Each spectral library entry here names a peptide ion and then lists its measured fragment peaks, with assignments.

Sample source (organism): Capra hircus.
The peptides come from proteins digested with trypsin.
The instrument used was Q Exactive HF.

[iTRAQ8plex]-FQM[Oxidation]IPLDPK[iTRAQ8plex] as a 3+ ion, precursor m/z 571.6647
101.071 223 imm(Q)
110.071 179
136.076 76
139.087 49
141.091 118
141.104 54
143.109 33
145.101 110
147.109 174
149.117 62
153.108 96
159.105 76
163.111 62
165.118 43
169.135 35
175.119 41
183.149 335 internal IP-CO
201.105 32
201.183 192
203.183 194
205.191 77
211.144 83 internal IP
219.193 215
221.193 136
223.202 102
226.643 60
227.408 44
227.438 52
233.132 72
235.155 107
244.166 35
274.687 213 y2(2+)
276.100 42 internal QM[Oxidation]
276.136 46
282.172 43
284.180 46
290.671 265
305.208 248 cleaved tag
317.172 35
323.218 49
326.172 262 internal PLD
332.190 180
355.187 41
364.191 178
374.736 126
424.284 103 a1
451.315 360 y1
452.276 636 b1
469.302 92
547.362 62
548.367 999 y2
552.341 70 a2
579.340 36
580.335 779 b2
635.374 51
653.349 47
663.376 325 b3-CH4SO
726.367 45
727.371 440 b3
748.462 45
776.457 51 b4-CH4SO
812.462 48 a4
840.458 81 b4
873.531 49 y5
Certainty: very high

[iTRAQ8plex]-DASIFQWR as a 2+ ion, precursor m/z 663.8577
101.071 117 imm(Q)
110.072 107
112.087 108 imm(R-NH3)
139.086 81
141.092 79
141.103 81
143.118 88
145.100 134
147.109 133
158.092 229 y1-NH3
159.090 180 imm(W)
163.111 111
169.133 142
175.119 577 y1
181.097 437
183.113 130
199.108 243
201.182 464
203.184 318
205.190 201
209.092 242
219.192 217
221.195 142
223.201 89
226.119 771
227.101 565
227.423 171
245.125 82
254.151 225
276.135 121
280.165 156
298.176 756
305.208 136
308.162 170
325.189 111
326.171 627
327.180 138
344.172 183 y2-NH3
361.198 107 y2
397.209 360
420.236 384 b1
422.184 85
426.236 92
454.228 323
491.273 121 b2
550.229 171
560.296 153 b3-H2O
578.302 261 b3
605.354 97
636.325 98 y4
649.307 82
676.384 147
691.392 191 b4
729.341 112
746.361 999
748.356 191
836.449 102 y6
838.454 94 b5
861.386 125
907.476 614 y7
1022.503 538
1180.600 171
1184.604 171
1186.617 92
Certainty: very high

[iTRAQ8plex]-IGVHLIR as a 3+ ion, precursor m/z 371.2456
110.071 767 imm(H)
128.063 13
129.102 44
138.066 24
138.608 32
139.086 22
141.092 36
141.104 20
143.109 21
145.101 43
147.109 65
152.607 64
153.108 999
158.093 43 y1-NH3
159.104 20
163.111 23
166.061 32
166.087 15
171.137 15
171.198 15
175.119 193 y1
188.150 26
199.181 55
201.183 20
203.185 37
223.155 92 internal HL-CO
227.417 24
234.123 15
251.151 138 internal HL
258.148 17
267.110 53
269.676 117 y4(2+)
271.178 38 y2-NH3
276.151 28
288.203 81 y2
294.157 40 internal GVH
304.224 16
305.210 72 cleaved tag
343.851 14
346.225 40
380.197 17
390.299 42 a1
391.408 20
401.288 214 y3
407.242 32 internal GVHL
413.215 34
418.293 128 b1
419.239 23
457.553 16
474.315 18
475.315 207 b2
487.316 34
495.405 16
521.317 24 y4-NH3
538.345 123 y4
546.391 32 a3
574.382 46 b3
677.371 21
694.435 51 y6
1111.726 16 precursor
Certainty: very high

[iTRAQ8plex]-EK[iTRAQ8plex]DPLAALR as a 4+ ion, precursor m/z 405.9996
102.055 79 imm(E)
110.072 29
139.087 49
141.092 75
143.082 25
143.102 27
145.101 87
147.109 134
149.117 39
153.108 462
157.097 18
157.133 24
158.092 34 y1-NH3
159.105 29
163.111 55
175.119 146 y1
181.618 21
183.149 120
185.128 23
188.148 45
196.062 19
201.181 105
203.184 83
205.191 62
211.145 48
219.192 87
221.195 71
223.201 33
227.423 39
230.145 114
250.149 32
271.176 58 y2-NH3
272.690 24
288.204 28 y2
304.225 21
305.208 103
306.691 32
337.188 27
359.240 51 y3
361.228 74
362.229 999
380.229 20
388.254 117
418.293 50
430.278 296 y4
433.778 40 b2(2+)
434.250 73 b1
451.318 28
455.300 25
459.283 33
482.286 24 b3-H2O(2+)
490.789 32
491.291 293 b3(2+)
499.288 32
539.818 19 b4(2+)
543.360 99 y5
544.373 88
548.332 31
565.368 21
572.367 28
640.412 78 y6
659.360 21
677.375 42
698.409 182
Certainty: very high

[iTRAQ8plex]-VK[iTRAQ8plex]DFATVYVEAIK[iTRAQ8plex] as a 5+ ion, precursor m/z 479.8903
102.055 255 imm(E)
110.010 82
127.086 142
136.076 850 imm(Y)
147.109 248
152.606 125
153.108 539
157.134 149
173.092 101 internal AT
201.125 140
201.182 241
203.184 178
219.193 210
221.195 130
223.201 101
227.416 116
229.118 123 internal VE
235.107 95
235.144 218
266.723 82
305.210 216 cleaved tag
404.282 159 b1
418.790 123 b2(2+)
441.943 154
451.317 906 y1
475.807 142
476.305 999 b3(2+)
549.834 308 b4(2+)
564.395 137 y2
585.360 224 b5(2+)
613.878 156 y8(2+)
626.875 604 b6-H2O(2+)
635.425 92
635.883 351 b6(2+)
647.388 112
662.410 214
676.406 215 b7-H2O(2+)
685.413 198 b7(2+)
757.936 140 b8-H2O(2+)
Certainty: very high

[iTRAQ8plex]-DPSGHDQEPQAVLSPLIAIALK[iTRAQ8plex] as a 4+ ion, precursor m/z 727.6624
136.076 190
143.103 50
147.110 78
157.134 101 internal IA-CO
171.312 48
175.120 54
183.149 161 internal PL-CO
185.092 61 internal PS
185.129 102 internal IA
201.182 130
203.184 72
205.191 58
211.144 203 internal PL
219.192 147
221.193 72
223.201 53
226.120 102 internal PQ
227.413 83
231.061 52
260.124 133
282.182 62
297.155 140 internal PQA
298.175 91 internal LSP
305.208 56
324.230 55
330.131 82
395.267 53
396.223 92 internal PQAV
401.167 58
417.220 227
420.235 459 b1
428.873 62
451.314 421 y1
465.886 74
489.562 190
521.246 96 b7(2+)
532.247 104
564.400 322 y2
585.768 486 b8(2+)
634.795 50
635.436 322 y3
645.332 132
684.327 107
698.324 512 b10(2+)
719.843 101
725.324 56 b11-NH3(2+)
733.842 999 b11(2+)
748.518 113 y4
751.301 106
769.383 52
783.377 460 b12(2+)
808.386 126
819.560 93 y5
825.424 55
839.920 61 b13(2+)
840.421 82 b13(2+) 13C
874.435 239 b14-H2O(2+)
883.434 103 b14(2+)
913.428 65 b6
1041.485 65 b7
1047.437 57
1146.521 54
1170.529 303 b8
2886.415 48
Certainty: very high